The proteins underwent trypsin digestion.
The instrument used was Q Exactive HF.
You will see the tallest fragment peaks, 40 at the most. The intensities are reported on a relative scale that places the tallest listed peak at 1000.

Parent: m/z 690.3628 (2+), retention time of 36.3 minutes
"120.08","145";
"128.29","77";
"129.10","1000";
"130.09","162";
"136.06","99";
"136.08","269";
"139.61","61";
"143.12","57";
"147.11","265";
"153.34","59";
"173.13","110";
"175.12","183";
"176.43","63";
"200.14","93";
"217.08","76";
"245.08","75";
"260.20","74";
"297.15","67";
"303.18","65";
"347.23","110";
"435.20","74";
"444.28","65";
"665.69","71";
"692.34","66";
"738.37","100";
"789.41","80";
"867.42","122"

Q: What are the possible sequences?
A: AKNAKEFEDSIK
Assignment confidence: 0.99

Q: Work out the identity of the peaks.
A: 147.11 = y1, 260.20 = y2, 347.23 = y3, 738.37 = y6, 867.42 = y7, 200.14 = b2, 789.41 = b7, 129.10 = y1-H2O, 130.09 = y1-NH3, 297.15 = b3-NH3, 120.08 = imm F